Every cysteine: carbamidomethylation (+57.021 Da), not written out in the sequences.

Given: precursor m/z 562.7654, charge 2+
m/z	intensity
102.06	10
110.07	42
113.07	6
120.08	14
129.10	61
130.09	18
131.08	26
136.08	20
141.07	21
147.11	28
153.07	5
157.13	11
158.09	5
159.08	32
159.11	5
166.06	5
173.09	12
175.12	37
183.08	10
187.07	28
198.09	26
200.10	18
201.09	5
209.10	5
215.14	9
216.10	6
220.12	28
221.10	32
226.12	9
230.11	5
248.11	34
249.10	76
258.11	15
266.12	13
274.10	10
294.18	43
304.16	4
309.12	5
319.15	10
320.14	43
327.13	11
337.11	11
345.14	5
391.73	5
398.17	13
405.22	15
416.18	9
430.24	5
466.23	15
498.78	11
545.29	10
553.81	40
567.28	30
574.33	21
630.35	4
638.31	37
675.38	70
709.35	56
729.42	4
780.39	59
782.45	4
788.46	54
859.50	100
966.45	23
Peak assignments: 147.11 y1 | 294.18 y2 | 466.23 y4 | 567.28 y5 | 638.31 y6 | 709.35 y7 | 780.39 y8 | 966.45 y10 | 159.08 b2 | 216.10 b3 | 345.14 b4 | 416.18 b5 | 129.10 y1-H2O | 130.09 y1-NH3 | 141.07 b2-H2O | 198.09 b3-H2O | 327.13 b4-H2O | 398.17 b5-H2O | 131.08 a2 | 230.11 ATG internal | 258.11 GEA internal | 274.10 TGD internal | 102.06 immonium E | 120.08 immonium F
Putative peptide: GTGEAAATGDFK
Estimated probability: 99%
Alternatives: n/a
PTMs: none
Chemical formula: C47H73N13O19
Precursor mass error: +1.5 ppm
Neutral mass: 1123.516 Da
Residues the ladder does not order: G1-T2, G9-D10

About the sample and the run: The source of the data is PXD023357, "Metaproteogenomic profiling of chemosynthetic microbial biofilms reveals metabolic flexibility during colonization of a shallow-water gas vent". Recorded for this sample: organism: microbial mat metagenome (Epsilon- and Gammaproteobacteria); material: filamentous microbial biofilm; setting: shallow-water marine gas vent, about 3 m depth; extract: total protein, Laemmli buffer and urea, in-gel trypsin digest; method: label-free nanoLC-MS/MS, C18, Q Exactive HF, data-dependent acquisition. The enzyme used for digestion was trypsin.